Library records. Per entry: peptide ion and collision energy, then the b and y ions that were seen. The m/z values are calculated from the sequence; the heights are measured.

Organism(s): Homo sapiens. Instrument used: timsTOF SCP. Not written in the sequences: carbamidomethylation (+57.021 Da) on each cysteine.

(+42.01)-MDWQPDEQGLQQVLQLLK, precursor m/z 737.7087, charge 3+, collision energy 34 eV
```text
[260.197,47] y2+
[373.281,26] y3+
[421.279,87] y7++
[475.165,94] b3+
[501.340,24] y4+
[603.223,45] b4+
[614.424,46] y5+
[634.390,31] y11++
[700.276,35] b5+
[713.492,27] y6+
[804.951,100] y14++
[841.551,46] y7+
[868.981,44] y15++
[962.020,42] y16++
[969.609,32] y8+
[1129.426,5] b9+
[1139.715,22] y10+
[1242.510,5] b10+
```

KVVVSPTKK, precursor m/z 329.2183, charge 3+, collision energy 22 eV
```text
[275.208,94] y2+
[327.239,100] b3+
[376.255,91] y3+
[426.307,64] b4+
[473.308,61] y4+
[513.340,87] b5+
[560.340,79] y5+
```

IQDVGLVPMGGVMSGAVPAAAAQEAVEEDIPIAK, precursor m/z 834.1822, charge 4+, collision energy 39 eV
```text
[357.177,56] b3+
[428.287,94] y4+
[456.245,59] b4+
[513.267,88] b5+
[541.371,62] y5+
[626.351,100] b6+
[725.419,52] b7+
[785.440,41] y7+
[861.949,81] y17++
[911.483,29] y18++
[914.483,34] y8+
[1013.551,25] y9+
[1019.029,41] y21++
[1084.549,55] y22++
[1084.589,31] y10+
[1166.624,23] b12+
[1213.631,12] y11+
[1341.690,37] y12+
```

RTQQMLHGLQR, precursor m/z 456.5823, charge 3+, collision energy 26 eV
```text
[303.178,18] y2+
[305.675,27] y5++
[323.160,51] b5++
[362.217,47] y6++
[386.215,35] b3+
[416.262,39] y3+
[448.232,58] b7++
[473.283,100] y4+
[476.743,58] b8++
[491.766,30] y8++
[514.273,89] b4+
[533.285,10] b9++
[610.342,82] y5+
[645.314,41] b5+
[723.426,34] y6+
[758.398,43] b6+
```

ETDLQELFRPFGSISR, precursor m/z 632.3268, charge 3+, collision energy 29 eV
```text
[262.151,73] y2+
[346.124,94] b3+
[533.793,78] y9++
[566.785,56] b9++
[587.267,81] b5+
[590.335,81] y10++
[654.857,88] y11++
[718.886,100] y12++
[763.410,31] y7+
[775.428,68] y13++
[832.941,86] y14++
```

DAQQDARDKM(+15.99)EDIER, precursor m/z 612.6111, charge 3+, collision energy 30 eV
```text
[304.162,55] y2+
[315.130,24] b3+
[404.679,86] y6++
[417.246,38] y3+
[443.188,49] b4+
[468.726,28] y7++
[532.273,49] y4+
[558.215,53] b5+
[639.809,68] y10++
[661.315,37] y5+
[697.322,87] y11++
[761.352,72] y12++
[785.354,40] b7+
[808.351,40] y6+
[825.381,100] y13++
[1028.476,26] b9+
```

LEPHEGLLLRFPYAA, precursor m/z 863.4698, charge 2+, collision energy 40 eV
```text
[243.134,80] b2+
[421.208,81] y4+
[477.246,79] b4+
[568.277,53] y5+
[606.288,49] b5+
[724.378,59] y6+
[889.478,58] b8+
[950.546,96] y8+
[1120.651,100] y10+
```

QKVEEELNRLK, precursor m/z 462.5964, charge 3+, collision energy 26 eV
```text
[322.216,95] y5++
[451.259,78] y7++
[530.341,50] y4+
[565.314,100] y9++
[614.314,64] b5+
[643.425,55] y5+
[743.357,66] b6+
[772.468,52] y6+
[856.441,50] b7+
```